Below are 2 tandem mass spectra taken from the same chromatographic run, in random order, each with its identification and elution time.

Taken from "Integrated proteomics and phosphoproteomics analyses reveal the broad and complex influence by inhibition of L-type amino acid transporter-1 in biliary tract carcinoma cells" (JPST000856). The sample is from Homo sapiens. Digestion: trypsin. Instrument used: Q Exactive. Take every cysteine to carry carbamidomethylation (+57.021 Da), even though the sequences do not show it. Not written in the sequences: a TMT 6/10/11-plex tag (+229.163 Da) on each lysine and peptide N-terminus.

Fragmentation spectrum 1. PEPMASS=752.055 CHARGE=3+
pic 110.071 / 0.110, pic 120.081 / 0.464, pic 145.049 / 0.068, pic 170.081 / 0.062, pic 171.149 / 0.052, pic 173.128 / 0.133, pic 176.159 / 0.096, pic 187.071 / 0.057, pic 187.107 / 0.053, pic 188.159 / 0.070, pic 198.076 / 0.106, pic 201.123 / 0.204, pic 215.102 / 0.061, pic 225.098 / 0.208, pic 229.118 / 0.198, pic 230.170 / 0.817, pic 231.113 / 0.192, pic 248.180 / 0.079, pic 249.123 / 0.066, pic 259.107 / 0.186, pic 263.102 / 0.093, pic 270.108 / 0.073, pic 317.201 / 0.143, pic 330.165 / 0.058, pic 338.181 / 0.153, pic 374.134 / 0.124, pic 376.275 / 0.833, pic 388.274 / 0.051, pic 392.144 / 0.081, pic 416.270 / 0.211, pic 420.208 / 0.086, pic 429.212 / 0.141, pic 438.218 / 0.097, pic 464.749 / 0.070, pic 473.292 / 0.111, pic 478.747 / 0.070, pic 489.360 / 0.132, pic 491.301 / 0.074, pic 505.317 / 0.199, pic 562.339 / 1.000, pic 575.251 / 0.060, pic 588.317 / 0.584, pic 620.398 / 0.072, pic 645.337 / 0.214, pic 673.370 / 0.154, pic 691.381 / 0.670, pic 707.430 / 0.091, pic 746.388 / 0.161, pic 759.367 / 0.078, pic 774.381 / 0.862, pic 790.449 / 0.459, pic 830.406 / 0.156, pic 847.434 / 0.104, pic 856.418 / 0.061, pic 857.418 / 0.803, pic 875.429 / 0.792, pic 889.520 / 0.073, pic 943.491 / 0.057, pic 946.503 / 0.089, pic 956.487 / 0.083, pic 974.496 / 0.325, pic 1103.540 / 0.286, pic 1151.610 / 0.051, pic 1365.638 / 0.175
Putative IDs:
  SVGDGETVEFDVVEGEK	0.99
Ions assigned:
| m/z | ion |
|---|---|
| 120.081 | imm F |
| 173.128 | internal TV-CO |
| 187.071 | internal GE |
| 187.107 | internal DV-CO |
| 201.123 | internal TV |
| 215.102 | internal DV |
| 229.118 | internal VE |
| 230.170 | cleaved tag |
| 263.102 | internal FD |
| 317.201 | b1 |
| 330.165 | internal ETV |
| 374.134 | internal EFD-H2O |
| 376.275 | y1 |
| 388.274 | a2 |
| 392.144 | internal EFD |
| 416.270 | b2 |
| 473.292 | b3 |
| 505.317 | y2 |
| 562.339 | y3 |
| 588.317 | b4 |
| 645.337 | b5 |
| 673.370 | y4-H2O |
| 691.381 | y4 |
| 746.388 | a6 |
| 774.381 | b6 |
| 790.449 | y5 |
| 847.434 | a7 |
| 857.418 | b7-H2O |
| 875.429 | b7 |
| 889.520 | y6 |
| 946.503 | a8 |
| 956.487 | b8-H2O |
| 974.496 | b8 |
| 1103.540 | b9 |
| 1151.610 | y8 |
| 1365.638 | b11 |
tR = 74.5 min

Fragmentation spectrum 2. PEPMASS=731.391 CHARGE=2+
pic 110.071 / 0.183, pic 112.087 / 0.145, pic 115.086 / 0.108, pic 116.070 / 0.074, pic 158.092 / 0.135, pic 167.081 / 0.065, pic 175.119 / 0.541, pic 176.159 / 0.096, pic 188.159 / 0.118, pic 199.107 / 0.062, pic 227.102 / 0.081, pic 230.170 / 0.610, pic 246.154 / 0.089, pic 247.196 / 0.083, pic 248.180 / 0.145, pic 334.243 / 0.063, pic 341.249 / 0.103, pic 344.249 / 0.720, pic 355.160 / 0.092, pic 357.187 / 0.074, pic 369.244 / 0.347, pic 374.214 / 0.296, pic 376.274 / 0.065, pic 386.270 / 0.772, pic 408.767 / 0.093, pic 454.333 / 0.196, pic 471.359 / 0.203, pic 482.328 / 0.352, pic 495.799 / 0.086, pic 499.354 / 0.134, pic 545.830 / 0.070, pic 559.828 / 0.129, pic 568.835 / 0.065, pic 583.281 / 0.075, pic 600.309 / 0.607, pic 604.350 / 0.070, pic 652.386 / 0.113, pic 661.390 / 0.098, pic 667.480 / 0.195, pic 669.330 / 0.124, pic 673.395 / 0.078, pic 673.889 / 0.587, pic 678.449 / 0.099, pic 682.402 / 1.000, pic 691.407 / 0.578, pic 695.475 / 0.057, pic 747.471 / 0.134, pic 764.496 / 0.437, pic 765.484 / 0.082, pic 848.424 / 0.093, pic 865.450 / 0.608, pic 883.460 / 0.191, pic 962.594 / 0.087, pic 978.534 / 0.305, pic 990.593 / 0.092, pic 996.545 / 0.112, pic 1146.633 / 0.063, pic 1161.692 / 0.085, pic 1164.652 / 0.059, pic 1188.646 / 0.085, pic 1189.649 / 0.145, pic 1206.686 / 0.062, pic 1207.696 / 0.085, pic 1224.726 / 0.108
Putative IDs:
  RIPVS[+79.9663]PEQAR	0.99
Ions assigned:
| m/z | ion |
|---|---|
| 112.087 | imm R-NH3 |
| 158.092 | y1-NH3 |
| 175.119 | y1 |
| 199.107 | internal PE-CO |
| 227.102 | internal PE |
| 230.170 | cleaved tag |
| 246.154 | y2 |
| 355.160 | internal PEQ |
| 357.187 | y3-NH3 |
| 374.214 | y3 |
| 386.270 | b1 |
| 471.359 | a2 |
| 482.328 | b2-NH3 |
| 495.799 | b7-H3PO4²⁺ |
| 499.354 | b2 |
| 559.828 | b8-H3PO4²⁺ |
| 583.281 | y5-NH3 |
| 600.309 | y5 |
| 667.480 | a4 |
| 669.330 | y6-H3PO4 |
| 678.449 | b4-NH3 |
| 682.402 | precursor-H3PO4²⁺ |
| 695.475 | b4 |
| 764.496 | b5-H3PO4 |
| 865.450 | y8-H3PO4 |
| 978.534 | y9-H3PO4 |
| 990.593 | b7-H3PO4 |
tR = 46.1 min